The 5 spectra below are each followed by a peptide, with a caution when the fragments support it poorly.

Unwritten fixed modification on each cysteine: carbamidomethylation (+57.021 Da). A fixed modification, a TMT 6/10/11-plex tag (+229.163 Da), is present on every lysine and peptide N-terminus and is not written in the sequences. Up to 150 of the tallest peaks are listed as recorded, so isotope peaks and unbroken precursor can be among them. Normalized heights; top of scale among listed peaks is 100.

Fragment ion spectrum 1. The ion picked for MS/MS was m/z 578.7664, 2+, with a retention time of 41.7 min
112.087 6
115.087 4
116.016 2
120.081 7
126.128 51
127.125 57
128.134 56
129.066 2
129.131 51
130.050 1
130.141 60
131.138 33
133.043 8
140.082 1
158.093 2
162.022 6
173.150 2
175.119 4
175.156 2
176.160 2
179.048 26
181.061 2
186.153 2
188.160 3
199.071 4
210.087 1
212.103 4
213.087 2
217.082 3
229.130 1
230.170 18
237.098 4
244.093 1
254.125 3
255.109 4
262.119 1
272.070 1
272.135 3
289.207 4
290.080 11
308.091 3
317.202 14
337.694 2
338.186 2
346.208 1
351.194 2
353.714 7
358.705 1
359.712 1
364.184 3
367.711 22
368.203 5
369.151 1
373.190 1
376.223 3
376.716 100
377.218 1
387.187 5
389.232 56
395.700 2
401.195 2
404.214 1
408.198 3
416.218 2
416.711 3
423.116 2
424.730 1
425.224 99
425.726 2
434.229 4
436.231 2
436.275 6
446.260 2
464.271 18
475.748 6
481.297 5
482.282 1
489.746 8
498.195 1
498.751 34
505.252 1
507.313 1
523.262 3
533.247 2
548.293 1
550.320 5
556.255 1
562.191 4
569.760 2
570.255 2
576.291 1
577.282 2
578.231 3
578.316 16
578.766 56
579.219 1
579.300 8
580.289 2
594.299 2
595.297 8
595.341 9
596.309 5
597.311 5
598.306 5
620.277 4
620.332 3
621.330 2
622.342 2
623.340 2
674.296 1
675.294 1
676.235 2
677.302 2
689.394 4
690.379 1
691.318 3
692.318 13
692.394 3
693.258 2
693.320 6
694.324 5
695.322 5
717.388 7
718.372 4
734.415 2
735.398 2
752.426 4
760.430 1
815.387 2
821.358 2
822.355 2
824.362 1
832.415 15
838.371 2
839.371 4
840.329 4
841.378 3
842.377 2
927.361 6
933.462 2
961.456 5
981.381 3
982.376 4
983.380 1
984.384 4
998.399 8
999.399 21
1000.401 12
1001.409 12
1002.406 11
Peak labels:
y1	179.05
y2	308.09
y3	423.12
y5	693.26
y6	840.33
b1	317.20
b2	464.27
b4	734.42
b4++	367.71
b5++	425.22
b6++	489.75
y2-H2O	290.08
y4-NH3	562.19
y5-NH3	676.24
b2-H2O	446.26
b4-NH3	717.39
b4-H2O++	358.71
b5-NH3	832.42
b5-H2O++	416.22
b5-NH3++	416.71
b6-NH3	961.46
a1	289.21
a2	436.28
a3	550.32
precursor-H2O++	569.76
precursor-NH3++	570.26
precursor++	578.77
internal FNRN(deam)	533.25
R-NH3 immonium	112.09
F immonium	120.08
C(cam) immonium	133.04
tag ion	230.17
reporter	126.13
reporter	127.13
reporter	128.13
reporter	129.13
reporter	130.14
reporter	131.14
b5++ M+1	425.73
Putative peptide: SFNRN(deam)EC
Conf.: fairly confident

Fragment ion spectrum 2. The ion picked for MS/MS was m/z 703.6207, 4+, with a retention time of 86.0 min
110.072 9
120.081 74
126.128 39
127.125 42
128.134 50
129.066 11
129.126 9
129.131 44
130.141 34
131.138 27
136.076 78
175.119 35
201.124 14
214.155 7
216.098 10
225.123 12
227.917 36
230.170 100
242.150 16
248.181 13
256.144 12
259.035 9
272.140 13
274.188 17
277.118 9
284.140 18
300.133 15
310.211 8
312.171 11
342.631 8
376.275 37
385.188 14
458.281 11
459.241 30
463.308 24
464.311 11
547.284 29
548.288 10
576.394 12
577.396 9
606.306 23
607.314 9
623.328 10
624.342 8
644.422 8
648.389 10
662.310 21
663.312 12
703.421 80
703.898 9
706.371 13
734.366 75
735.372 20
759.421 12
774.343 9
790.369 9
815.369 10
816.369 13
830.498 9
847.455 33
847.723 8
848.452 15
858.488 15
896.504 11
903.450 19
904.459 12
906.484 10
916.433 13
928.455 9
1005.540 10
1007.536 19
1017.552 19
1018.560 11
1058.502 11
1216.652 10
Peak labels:
y1	175.12
y2	274.19
y5	547.28
y6	662.31
y7	790.37
y8	903.45
y11	1216.65
b2	459.24
b3	606.31
b4	734.37
b5	847.46
b7	1017.55
a4	706.37
internal LS	201.12
internal QL-CO	214.16
internal QL	242.15
F immonium	120.08
Y immonium	136.08
tag ion	230.17
reporter	126.13
reporter	127.13
reporter	128.13
reporter	129.13
reporter	129.13
reporter	130.14
reporter	131.14
y5 M+1	548.29
b3 M+1	607.31
y6 M+1	663.31
b4 M+1	735.37
b5 M+1	848.45
y8 M+1	904.46
b7 M+1	1018.56
Putative peptide: NDFQLIGIQDGYLSLLQDSGEVR via the M+2 peak
Conf.: confident

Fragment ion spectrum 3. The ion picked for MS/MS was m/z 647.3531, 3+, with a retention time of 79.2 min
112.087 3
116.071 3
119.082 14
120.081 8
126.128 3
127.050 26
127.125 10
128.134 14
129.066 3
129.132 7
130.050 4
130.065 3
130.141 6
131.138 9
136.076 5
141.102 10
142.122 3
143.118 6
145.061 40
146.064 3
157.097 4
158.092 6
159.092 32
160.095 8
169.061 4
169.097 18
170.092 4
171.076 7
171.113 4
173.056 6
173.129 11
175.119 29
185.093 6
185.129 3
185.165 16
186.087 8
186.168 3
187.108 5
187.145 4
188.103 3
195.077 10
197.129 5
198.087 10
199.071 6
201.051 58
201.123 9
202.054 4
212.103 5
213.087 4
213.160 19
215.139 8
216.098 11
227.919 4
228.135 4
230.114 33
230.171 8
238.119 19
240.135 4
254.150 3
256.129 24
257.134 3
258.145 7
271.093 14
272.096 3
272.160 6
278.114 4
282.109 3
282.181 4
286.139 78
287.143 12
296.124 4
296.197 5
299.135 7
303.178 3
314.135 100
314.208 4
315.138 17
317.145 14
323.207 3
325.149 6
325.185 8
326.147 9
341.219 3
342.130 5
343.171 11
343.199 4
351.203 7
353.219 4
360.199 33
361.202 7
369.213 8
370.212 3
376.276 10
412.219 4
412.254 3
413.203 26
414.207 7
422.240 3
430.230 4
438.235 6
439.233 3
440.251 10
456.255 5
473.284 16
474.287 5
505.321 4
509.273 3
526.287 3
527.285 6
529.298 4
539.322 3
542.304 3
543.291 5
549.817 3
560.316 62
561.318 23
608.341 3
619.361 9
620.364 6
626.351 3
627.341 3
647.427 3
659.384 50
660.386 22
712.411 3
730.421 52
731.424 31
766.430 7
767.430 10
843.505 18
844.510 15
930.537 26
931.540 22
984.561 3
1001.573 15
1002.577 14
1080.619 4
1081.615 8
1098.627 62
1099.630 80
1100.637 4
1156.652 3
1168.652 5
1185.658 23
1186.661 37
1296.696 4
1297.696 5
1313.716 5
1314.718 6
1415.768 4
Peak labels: nothing assigned
Putative peptide: unidentified

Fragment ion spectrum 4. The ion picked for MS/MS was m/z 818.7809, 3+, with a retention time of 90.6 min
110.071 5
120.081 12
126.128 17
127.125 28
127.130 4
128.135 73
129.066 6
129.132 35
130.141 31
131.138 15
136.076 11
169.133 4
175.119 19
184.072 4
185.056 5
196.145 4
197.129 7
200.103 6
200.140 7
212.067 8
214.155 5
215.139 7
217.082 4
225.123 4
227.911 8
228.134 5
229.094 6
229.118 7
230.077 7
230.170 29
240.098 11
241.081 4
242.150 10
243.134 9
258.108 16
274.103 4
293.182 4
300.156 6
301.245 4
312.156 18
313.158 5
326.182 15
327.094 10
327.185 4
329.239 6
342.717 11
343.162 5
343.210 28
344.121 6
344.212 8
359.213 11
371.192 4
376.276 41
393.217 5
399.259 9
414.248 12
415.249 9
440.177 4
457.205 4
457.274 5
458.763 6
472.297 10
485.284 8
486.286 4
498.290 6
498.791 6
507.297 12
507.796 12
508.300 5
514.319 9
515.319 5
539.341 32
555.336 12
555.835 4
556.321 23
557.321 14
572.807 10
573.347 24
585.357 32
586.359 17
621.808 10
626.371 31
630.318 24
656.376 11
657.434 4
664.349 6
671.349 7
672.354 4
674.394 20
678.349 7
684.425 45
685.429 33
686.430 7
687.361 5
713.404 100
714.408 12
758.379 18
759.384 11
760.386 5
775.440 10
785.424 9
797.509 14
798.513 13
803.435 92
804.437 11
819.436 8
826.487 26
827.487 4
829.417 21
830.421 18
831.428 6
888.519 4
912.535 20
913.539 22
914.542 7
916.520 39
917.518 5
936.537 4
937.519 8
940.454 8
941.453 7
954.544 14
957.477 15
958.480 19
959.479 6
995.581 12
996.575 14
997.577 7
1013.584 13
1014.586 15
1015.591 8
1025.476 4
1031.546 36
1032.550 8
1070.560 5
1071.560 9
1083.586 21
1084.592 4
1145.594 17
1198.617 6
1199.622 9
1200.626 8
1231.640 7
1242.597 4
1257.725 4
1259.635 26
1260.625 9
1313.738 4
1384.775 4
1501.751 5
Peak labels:
y1	175.12
y3	343.21
y4	414.25
y5	485.28
y6	556.32
y7	671.35
y8	758.38
y9	829.42
y10	957.48
y11	1070.56
y13	1198.62
b1	329.24
b3	514.32
b4	585.36
b5	684.43
b6	797.51
b7	912.54
b8	1013.58
y3-NH3	326.18
y10-NH3	940.45
b8-H2O	995.58
a1	301.25
internal EGA-H2O	240.10
internal GAL	242.15
internal EGA	258.11
internal ASD	274.10
internal LEG	300.16
internal LEGA	371.19
tag ion	230.17
reporter	126.13
reporter	127.13
reporter	127.13
reporter	128.14
reporter	129.13
reporter	130.14
reporter	131.14
y3-NH3 M+1	327.19
y3 M+1	344.21
y5 M+1	486.29
b3 M+1	515.32
y6 M+1	557.32
b4 M+1	586.36
y7 M+1	672.35
b5 M+1	685.43
b5 M+2	686.43
y8 M+1	759.38
y8 M+2	760.39
b6 M+1	798.51
y9 M+1	830.42
y9 M+2	831.43
b7 M+1	913.54
b7 M+2	914.54
y10-NH3 M+1	941.45
y10 M+1	958.48
y10 M+2	959.48
b8 M+1	1014.59
b8 M+2	1015.59
y11 M+1	1071.56
y13 M+1	1199.62
y13 M+2	1200.63
Putative peptide: VGQAVLDTLEGALQASDAAAPAR via the M+1 peak
Conf.: confident

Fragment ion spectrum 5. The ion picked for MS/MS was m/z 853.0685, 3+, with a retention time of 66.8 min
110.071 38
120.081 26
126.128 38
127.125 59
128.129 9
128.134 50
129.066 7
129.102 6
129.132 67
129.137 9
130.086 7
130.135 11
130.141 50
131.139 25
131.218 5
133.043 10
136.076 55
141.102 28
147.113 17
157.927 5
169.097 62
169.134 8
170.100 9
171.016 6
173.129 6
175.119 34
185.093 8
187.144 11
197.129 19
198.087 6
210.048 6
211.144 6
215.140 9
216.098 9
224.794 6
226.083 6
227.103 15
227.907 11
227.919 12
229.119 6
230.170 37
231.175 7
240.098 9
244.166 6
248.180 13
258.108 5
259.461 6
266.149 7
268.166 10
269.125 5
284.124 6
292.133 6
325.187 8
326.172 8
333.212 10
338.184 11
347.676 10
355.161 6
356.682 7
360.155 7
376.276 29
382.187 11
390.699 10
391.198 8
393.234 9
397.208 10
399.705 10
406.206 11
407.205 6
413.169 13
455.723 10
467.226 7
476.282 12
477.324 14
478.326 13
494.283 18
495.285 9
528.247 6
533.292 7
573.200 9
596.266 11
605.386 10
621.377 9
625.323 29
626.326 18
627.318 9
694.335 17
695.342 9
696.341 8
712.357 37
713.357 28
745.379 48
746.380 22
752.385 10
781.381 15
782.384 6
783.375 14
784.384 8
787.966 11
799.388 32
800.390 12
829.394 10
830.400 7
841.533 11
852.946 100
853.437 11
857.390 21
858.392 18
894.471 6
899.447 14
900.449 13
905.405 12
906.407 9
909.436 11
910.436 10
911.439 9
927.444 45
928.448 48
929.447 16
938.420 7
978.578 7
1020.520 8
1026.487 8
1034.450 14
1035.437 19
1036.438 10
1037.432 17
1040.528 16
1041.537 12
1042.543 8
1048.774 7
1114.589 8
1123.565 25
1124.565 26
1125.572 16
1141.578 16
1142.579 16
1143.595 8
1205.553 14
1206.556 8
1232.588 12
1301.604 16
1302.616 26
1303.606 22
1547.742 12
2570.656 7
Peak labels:
y1	175.12
y4	476.28
y7	745.38
y9	1020.52
y11	1232.59
b4	694.34
b5	857.39
a5	829.39
F immonium	120.08
Y immonium	136.08
tag ion	230.17
reporter	126.13
reporter	127.13
reporter	128.13
reporter	128.13
reporter	129.13
reporter	129.14
reporter	130.14
reporter	130.14
reporter	131.14
tag ion M+1	231.18
b4 M+1	695.34
b4 M+2	696.34
y7 M+1	746.38
a5 M+1	830.40
b5 M+1	858.39
Putative peptide: DYEGYPAPAMPDFQPGDTTVR via the M+1 peak
Conf.: leaning

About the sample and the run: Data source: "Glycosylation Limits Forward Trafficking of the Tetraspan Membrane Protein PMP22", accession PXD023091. Biological source: Homo sapiens. Experimental condition: strain: HEK293; material: cell lysate; treatment: anti-myc co-immunoprecipitation (PMP22 bait); extract: anti-myc immunoprecipitate; method: TMT 6-plex, MudPIT LC-MS/MS. Cleavage enzyme: trypsin. Spectra were acquired by HCD fragmentation.